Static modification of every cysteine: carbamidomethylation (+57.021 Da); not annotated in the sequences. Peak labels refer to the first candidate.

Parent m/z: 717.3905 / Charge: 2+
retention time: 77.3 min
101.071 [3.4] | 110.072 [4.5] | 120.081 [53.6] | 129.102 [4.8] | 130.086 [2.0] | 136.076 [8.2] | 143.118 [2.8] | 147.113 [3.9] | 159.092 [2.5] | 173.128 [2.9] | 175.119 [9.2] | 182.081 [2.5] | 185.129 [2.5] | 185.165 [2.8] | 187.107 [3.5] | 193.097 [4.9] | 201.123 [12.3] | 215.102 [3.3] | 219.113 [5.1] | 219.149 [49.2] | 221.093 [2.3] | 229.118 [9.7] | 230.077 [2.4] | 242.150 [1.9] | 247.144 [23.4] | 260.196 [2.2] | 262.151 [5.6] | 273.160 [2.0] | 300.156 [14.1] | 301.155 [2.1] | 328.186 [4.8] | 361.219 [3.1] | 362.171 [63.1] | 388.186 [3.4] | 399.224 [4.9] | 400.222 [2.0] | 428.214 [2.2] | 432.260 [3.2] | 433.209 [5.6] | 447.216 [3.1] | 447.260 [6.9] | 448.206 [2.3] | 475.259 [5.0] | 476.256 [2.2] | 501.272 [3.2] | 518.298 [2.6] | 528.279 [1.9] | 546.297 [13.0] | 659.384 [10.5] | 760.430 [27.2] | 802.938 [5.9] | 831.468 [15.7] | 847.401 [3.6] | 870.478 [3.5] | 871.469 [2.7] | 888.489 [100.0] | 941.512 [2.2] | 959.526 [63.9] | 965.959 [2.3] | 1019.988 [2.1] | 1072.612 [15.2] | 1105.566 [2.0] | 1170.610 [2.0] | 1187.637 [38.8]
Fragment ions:
175.119 → y1 +R
262.151 → y2 +S
361.219 → y3 +V
432.260 → y4 +A
659.384 → y6 +IN
760.430 → y7 +T
831.468 → y8 +A
959.526 → y10 +AG
1072.612 → y11 +L
1187.637 → y12 +D
247.144 → b2 +FV
362.171 → b3 +D
475.259 → b4 +L
546.297 → b5 +A
888.489 → b9
871.469 → y9-17
941.512 → y10-18
1170.610 → y12-17
528.279 → b5-18
870.478 → b9-18
219.149 → a2
447.260 → a4
518.298 → a5
185.129 → int(LA)
187.107 → int(VS)
201.123 → int(DL-28)
215.102 → int(VD)
229.118 → int(DL)
242.150 → int(LAG)
300.156 → int(DLA)
328.186 → int(VDL)
399.224 → int(VDLA)
400.222 → int(ATIN)
120.081 → Imm-F
Top candidate: FVDLAGATINAVSR (99%)
Theoretical neutral mass: 1432.7674 Da
Mass error: -0.7 ppm
Cleavages seen: 12 of 13
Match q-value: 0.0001
Measured neutral mass: 1432.766 Da
Stretches of unproven order: F1-V2

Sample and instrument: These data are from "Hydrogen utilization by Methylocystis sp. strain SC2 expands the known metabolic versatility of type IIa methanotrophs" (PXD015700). Sample: Methylocystis hydrogenophila. The study tests whether the type IIa methanotroph Methylocystis sp. strain SC2 can use hydrogen together with methane to raise biomass and protein yield. Cultures were grown at different CH4/O2 ratios with or without added H2, and their proteomes were compared by label-free proteomics. Conditions of this sample: strain: SC2; material: cells. enzyme=trypsin. These spectra were measured on Q Exactive.